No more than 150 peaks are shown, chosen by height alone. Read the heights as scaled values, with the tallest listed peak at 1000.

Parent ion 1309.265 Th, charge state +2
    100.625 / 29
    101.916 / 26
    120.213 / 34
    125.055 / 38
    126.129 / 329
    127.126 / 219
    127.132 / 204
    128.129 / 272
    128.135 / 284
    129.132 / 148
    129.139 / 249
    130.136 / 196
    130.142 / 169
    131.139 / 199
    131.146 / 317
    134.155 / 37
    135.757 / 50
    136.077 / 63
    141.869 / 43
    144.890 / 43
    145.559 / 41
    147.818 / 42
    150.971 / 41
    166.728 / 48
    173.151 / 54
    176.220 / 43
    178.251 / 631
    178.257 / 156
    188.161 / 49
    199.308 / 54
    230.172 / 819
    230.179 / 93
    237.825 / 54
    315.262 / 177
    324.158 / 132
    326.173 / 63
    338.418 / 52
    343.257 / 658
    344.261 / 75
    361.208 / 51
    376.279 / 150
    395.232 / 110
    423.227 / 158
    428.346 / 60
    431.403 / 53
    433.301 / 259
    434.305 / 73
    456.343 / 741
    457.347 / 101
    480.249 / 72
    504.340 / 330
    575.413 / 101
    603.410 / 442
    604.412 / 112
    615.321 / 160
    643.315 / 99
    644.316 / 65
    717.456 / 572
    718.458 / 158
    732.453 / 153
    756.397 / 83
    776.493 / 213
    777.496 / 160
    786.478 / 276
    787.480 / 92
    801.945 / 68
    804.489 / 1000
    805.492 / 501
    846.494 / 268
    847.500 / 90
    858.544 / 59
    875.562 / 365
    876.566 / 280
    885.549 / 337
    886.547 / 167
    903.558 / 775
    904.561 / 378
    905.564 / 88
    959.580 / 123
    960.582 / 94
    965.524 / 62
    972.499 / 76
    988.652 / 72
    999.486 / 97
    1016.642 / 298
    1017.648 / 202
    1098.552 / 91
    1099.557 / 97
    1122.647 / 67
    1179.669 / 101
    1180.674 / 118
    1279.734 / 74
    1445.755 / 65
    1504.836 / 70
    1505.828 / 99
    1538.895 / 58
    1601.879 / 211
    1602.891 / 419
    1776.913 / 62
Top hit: [TMT6plex]-LIFNSVIPPEVGYINEVAGK[TMT6plex] (prob. 0.99)
Modifications: a TMT 6/10/11-plex tag on the N-terminus and a TMT 6/10/11-plex tag on K20
Calculated mass: 2616.4933 Da
Backbone bonds with an ion: 16 of 19
Species: Desulfitobacterium hafniense
Observed mass: 2616.515 Da
Peak labels:
126.13: reporter ion
127.13: reporter ion
127.13: reporter ion
128.13: reporter ion
128.14: reporter ion
129.13: reporter ion
129.14: reporter ion
130.14: reporter ion
130.14: reporter ion
131.14: reporter ion
131.15: reporter ion
136.08: imm Y
230.17: tag ion
315.26: a1+
324.16: PPE internal
326.17: PEV internal
343.26: b1+
344.26: b1+ isotope
376.28: y1+
423.23: PPEV internal
428.35: a2+
433.30: y2+
434.31: y2+ isotope
456.34: b2+
457.35: b2+ isotope
480.25: PPEVG internal
504.34: y3+
575.41: a3+
603.41: b3+
604.41: b3+ isotope
643.32: PPEVGY internal
644.32: PPEVGY internal isotope
717.46: b4+
718.46: b4+ isotope
732.45: y5+
776.49: a5+
777.50: a5+ isotope
786.48: b5-H2O+
787.48: b5-H2O+ isotope
804.49: b5+
805.49: b5+ isotope
846.49: y6+
847.50: y6+ isotope
875.56: a6+
876.57: a6+ isotope
885.55: b6-H2O+
886.55: b6-H2O+ isotope
903.56: b6+
904.56: b6+ isotope
905.56: b6+ 2nd isotope
959.58: y7+
960.58: y7+ isotope
988.65: a7+
1016.64: b7+
1017.65: b7+ isotope
1122.65: y8+
1179.67: y9+
1180.67: y9+ isotope
1504.84: y12+
1505.83: y12+ isotope
1601.88: y13+

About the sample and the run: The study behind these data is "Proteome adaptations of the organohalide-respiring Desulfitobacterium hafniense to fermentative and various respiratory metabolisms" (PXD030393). Sample organism: Desulfitobacterium hafniense DCB-2. Sample details: strain: DCB-2; material: cells; extract: OFF-Gel peptide fraction; fraction: 02. Digestion was done with trypsin. Acquisition: HCD on Orbitrap Fusion Lumos.